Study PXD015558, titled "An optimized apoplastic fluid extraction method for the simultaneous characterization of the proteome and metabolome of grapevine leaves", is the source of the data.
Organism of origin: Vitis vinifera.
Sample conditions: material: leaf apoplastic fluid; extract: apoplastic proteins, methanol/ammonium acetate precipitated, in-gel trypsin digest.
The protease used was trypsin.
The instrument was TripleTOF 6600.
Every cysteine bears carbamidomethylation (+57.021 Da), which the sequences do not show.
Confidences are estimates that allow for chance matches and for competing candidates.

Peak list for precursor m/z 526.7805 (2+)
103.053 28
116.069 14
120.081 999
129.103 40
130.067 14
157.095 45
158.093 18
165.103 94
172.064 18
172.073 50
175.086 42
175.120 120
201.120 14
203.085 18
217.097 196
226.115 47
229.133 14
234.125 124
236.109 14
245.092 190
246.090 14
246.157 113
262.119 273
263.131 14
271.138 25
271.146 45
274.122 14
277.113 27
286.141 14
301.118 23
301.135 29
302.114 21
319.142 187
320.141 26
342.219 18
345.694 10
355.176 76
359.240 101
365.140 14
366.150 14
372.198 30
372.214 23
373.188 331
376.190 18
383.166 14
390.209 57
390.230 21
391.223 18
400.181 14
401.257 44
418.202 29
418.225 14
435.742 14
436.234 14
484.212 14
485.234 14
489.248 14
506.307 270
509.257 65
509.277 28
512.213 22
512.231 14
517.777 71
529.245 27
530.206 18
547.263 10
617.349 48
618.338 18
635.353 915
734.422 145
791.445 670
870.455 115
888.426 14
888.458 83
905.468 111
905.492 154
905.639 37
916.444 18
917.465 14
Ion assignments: imm F 120.081, internal GV-CO 129.103, internal GV 157.095, y1-NH3 158.093, internal NG 172.073, y1 175.120, y2-NH3 229.133, a2 234.125, b2-NH3 245.092, b2-NH3 isotope 246.090, y2 246.157, b2 262.119, internal NGV 271.138, internal GVE 286.141, b3-H2O 301.135, b3-NH3 302.114, b3 319.142, b3 isotope 320.141, y3-NH3 342.219, y3 359.240, internal VEF 376.190, a4 390.209, internal NGVE 400.181, b4 418.202, y4 506.307, prec-H2O++ 517.777, b5-H2O 529.245, b5 547.263, y5-H2O 617.349, y5-NH3 618.338, y5 635.353, y6 734.422, y7 791.445, y8-NH3 888.458, y8 905.492
Peptide call: FNGVEFLAR
Match probability: 0.99
Monoisotopic mass: 1051.5451 Da
Mass error: +1.3 ppm
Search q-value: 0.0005
Measured neutral mass: 1051.546 Da
Order not fixed by the main ion series: none